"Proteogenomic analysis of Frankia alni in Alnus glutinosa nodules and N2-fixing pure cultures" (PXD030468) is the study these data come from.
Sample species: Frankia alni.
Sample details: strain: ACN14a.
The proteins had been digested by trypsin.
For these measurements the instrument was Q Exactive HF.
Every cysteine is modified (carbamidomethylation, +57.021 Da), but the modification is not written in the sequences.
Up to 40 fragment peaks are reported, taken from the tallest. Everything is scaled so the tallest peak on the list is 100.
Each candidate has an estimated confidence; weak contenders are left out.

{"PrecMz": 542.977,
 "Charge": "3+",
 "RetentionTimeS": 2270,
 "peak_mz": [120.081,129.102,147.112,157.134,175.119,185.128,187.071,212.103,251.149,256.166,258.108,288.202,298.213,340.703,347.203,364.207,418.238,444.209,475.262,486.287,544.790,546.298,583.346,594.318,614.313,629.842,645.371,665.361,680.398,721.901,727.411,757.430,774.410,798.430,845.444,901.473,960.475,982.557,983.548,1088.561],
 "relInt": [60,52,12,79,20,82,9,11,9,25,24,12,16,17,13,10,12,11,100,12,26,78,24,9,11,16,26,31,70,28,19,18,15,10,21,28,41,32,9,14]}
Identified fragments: y1 (175.119) | y3 (347.203) | y4 (418.238) | y5 (475.262) | y6 (546.298) | y7 (645.371) | y8 (774.410) | y9 (845.444) | y10 (960.475) | y11 (1088.561) | y11 2+ (544.790) | y12 2+ (594.318) | y13 2+ (629.842) | y14 2+ (665.361) | y15 2+ (721.901) | b2 (185.128) | b3 (298.213) | b10 (982.557) | a2 (157.134) | int. DA (187.071) | int. ALA (256.166) | int. KDAE (444.209)
Candidate: LALAAVKDAEVAGATAR
Match confidence: 99%
Alternative assignments: none
Modified residues: none | Monoisotopic mass: 1625.9101 Da | From protein: GatB/YqeY domain-containing protein (FRAAL6545, Q0RBL6) | Location: 37-53 | Organism: Frankia alni